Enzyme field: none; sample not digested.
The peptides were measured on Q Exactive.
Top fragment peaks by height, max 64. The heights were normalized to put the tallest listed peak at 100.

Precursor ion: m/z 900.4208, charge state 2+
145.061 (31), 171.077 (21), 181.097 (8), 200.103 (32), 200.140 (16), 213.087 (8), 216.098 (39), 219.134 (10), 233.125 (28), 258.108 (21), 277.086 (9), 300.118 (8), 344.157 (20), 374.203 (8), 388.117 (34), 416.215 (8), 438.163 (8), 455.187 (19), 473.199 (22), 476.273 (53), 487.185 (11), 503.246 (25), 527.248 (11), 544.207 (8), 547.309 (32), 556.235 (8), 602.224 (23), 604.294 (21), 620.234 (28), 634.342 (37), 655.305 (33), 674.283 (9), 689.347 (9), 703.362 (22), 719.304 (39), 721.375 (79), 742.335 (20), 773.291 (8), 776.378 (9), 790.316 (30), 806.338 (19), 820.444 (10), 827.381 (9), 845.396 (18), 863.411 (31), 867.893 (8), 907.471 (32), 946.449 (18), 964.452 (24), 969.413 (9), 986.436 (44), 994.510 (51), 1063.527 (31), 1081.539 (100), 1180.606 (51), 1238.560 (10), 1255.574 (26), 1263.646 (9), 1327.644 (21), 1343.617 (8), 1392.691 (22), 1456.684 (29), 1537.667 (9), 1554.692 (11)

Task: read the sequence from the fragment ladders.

With a charge of 2+, the precursor at m/z 900.4208 amounts to 1798.827 Da as a neutral molecule.

y ladder from the C-terminus, baseline water + proton = 19.018:
y2 219.134: +200.116 = a gap (could be L/I + S, or T + V, in either order)
y4 476.273: +257.139 = a gap (could be E + K, or R + T, in either order)
y5 547.309: +71.036 = A
y6 634.342: +87.033 = S
y7 721.375: +87.033 = S
y8 820.444: +99.069 = V
y9 907.471: +87.027 = S
y10 994.510: +87.039 = S
y11 1081.539: +87.029 = S
y12 1180.606: +99.067 = V
y13 1327.644: +147.038 = M(+15.99)
y14 1456.684: +129.040 = E
How far from the last y ion to MH+? 343.15 = a gap, left open

For the b series, read from the N-terminus and start from a proton (1.007):
b2 145.061: +144.054 = a gap (could be G + S, in either order)
b3 216.098: +71.037 = A
b4 344.157: +128.059 = Q
b5 473.199: +129.042 = E
b6 620.234: +147.035 = M(+15.99)
b7 719.304: +99.070 = V
b8 806.338: +87.034 = S

Putting the steps together: [144.054]AQEM[+15.9949]VSSSVSSA[257.139][200.116]. This is not a full sequence.

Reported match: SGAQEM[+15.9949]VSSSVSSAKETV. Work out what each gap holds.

SG weighs 144.053, for the gap of 144.054.
KE weighs 257.138, for the gap of 257.139.
TV weighs 200.116, for the gap of 200.116.
Total: 1798.825 Da calculated, 1798.827 Da from the precursor.

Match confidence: 99%
Explained peaks: 219.134 y2, 476.273 y4, 547.309 y5, 634.342 y6, 721.375 y7, 820.444 y8, 907.471 y9, 994.510 y10, 1081.539 y11, 1180.606 y12, 1327.644 y13, 1456.684 y14, 145.061 b2, 216.098 b3, 344.157 b4, 473.199 b5, 620.234 b6, 719.304 b7, 806.338 b8, 703.362 y7-H2O, 1063.527 y11-H2O, 1263.646 y13-CH4SO, 1392.691 y14-CH4SO, 455.187 b5-H2O, 556.235 b6-CH4SO, 602.224 b6-H2O, 655.305 b7-CH4SO, 742.335 b8-CH4SO, 200.103 int(AQ), 200.140 int(AK), 258.108 int(QE), 277.086 int(EM[+15.9949]), 374.203 int(SSAK), 416.215 int(SAKE)